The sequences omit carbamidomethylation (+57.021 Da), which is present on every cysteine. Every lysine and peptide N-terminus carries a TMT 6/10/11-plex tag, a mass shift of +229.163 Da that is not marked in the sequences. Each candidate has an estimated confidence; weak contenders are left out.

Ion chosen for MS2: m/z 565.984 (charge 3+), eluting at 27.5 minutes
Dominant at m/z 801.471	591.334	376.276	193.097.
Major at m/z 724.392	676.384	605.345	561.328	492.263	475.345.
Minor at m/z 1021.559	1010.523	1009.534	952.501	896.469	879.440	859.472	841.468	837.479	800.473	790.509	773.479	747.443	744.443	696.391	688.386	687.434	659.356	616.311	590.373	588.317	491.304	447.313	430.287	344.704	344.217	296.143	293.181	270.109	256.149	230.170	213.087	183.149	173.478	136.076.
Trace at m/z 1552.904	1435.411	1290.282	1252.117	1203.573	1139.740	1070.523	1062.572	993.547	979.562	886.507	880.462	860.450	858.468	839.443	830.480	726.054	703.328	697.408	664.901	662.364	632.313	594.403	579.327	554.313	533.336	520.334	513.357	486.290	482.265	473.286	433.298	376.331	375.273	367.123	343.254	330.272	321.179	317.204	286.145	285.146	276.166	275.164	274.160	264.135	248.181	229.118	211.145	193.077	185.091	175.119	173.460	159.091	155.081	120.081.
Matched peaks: 376.28: y1; 724.39: b4; 561.33: b3; 475.35: y2; 590.37: y3; 230.17: intact tag; 136.08: Imm-Y; 952.50: b6; 344.22: y4^2+; 859.47: y6; 430.29: b2; 1009.53: b7; 744.44: y5; 687.43: y4; 837.48: b5; 270.11: int(DGP); 841.47: y6-H2O; 317.20: b1; 533.34: a3
Possible peptides:
- SLMYLDGPDVK - 99%
Formula: C71[13C]8H128N14[15N]2O22S
Calculated monoisotopic mass: 1694.9319 Da
Intensity explained: 35%
Bonds covered: 10 of 10
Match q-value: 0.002
Protein match: ADP-ribosylglycohydrolase (CHLRE_11g477950v5, A0A2K3D8I0)
Residues: 239-249
Taxon: Chlamydomonas reinhardtii
Neutral mass: 1694.930 Da

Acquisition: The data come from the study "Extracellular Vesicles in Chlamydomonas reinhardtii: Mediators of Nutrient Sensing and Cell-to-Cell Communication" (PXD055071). The specimen is from Chlamydomonas reinhardtii. The study examines extracellular vesicles released by the green microalga Chlamydomonas reinhardtii at different growth stages and under nitrogen depletion. EV proteomes were compared across logarithmic growth, nitrogen depletion and plateau (stationary) stage cultures, each in triplicate. Sample details: material: extracellular vesicles from culture medium. Digestion of the proteins employed trypsin. For these measurements the instrument was Orbitrap Fusion and fragmentation was done by HCD.